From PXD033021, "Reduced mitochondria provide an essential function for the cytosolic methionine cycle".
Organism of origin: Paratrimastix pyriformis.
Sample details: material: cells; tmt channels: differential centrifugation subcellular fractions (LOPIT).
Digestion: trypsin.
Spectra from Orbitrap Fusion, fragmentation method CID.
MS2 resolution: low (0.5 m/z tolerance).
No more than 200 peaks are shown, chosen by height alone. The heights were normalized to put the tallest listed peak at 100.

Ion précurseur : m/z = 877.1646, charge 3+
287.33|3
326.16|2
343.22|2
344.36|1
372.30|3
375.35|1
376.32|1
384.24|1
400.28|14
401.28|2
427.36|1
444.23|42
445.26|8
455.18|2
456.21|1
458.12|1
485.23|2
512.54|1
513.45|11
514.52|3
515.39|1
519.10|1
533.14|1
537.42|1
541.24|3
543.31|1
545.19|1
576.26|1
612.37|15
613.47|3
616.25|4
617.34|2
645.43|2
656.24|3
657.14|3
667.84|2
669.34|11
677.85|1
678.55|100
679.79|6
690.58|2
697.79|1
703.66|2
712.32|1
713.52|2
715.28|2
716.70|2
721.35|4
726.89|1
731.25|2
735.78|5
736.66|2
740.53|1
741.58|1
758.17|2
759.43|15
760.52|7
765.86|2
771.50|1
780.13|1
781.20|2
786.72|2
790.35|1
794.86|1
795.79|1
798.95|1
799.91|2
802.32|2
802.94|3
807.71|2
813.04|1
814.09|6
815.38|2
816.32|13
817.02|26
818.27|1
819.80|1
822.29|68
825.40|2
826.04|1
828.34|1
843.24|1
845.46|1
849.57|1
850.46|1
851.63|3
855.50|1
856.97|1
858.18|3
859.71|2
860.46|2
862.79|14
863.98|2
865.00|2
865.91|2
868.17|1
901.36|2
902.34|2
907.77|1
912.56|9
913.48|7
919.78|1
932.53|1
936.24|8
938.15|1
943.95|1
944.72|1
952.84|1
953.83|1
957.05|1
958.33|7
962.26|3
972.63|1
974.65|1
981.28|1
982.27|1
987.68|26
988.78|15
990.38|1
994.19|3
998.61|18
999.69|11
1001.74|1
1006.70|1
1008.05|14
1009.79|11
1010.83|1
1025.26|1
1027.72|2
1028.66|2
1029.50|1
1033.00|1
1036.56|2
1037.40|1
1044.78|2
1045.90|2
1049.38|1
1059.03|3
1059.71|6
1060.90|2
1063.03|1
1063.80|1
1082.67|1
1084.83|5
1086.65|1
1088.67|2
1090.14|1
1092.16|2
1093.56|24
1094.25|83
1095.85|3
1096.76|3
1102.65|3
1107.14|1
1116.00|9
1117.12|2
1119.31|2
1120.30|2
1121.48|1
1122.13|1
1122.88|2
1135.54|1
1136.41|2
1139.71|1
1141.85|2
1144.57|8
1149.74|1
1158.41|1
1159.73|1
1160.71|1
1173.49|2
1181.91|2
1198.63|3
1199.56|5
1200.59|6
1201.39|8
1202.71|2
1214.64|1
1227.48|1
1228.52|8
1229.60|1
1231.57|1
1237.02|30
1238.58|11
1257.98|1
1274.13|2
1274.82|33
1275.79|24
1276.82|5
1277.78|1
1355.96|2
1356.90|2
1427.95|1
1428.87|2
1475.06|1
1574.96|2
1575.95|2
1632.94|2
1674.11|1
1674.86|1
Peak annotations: 287.33 is b1, 343.22 is y3, 372.30 is a2, 400.28 is b2, 401.28 is b2 M+1, 444.23 is y4, 445.26 is y4 M+1, 513.45 is b3, 514.52 is b3 M+1, 541.24 is y5-18, 612.37 is b4, 613.47 is b4 M+1, 616.25 is y6, 617.34 is y6 M+1, 669.34 is y10-18^2, 678.55 is y10^2, 715.28 is y7, 759.43 is b5, 760.52 is b5 M+1, 816.32 is b11^2, 822.29 is y13^2, 901.36 is y8, 902.34 is y8 M+1, 936.24 is y15^2, 958.33 is b13^2, 987.68 is b7, 988.78 is b7 M+1, 998.61 is y9, 999.69 is y9 M+1, 1008.05 is b14^2, 1009.79 is y16^2, 1059.03 is y17^2, 1093.56 is b16^2, 1116.00 is y18^2, 1274.82 is b10, 1275.79 is b10 M+1, 1355.96 is y10, 1356.90 is y10 M+1
Top hit: (tmt)-GLIVFLDTADK(tmt)PWVGDTPAR, probability 99%
Calculated monoisotopic mass: 2628.4681 Da | Error: +1.5 ppm | Share of listed intensity explained: 53% | Cleavages seen: 13 of 19 | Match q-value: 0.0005 | Protein match: Choice-of-anchor D domain (PAPYR_2452, A0ABQ8URC5) | Location: 443-462 | Neutral mass: 2628.472 Da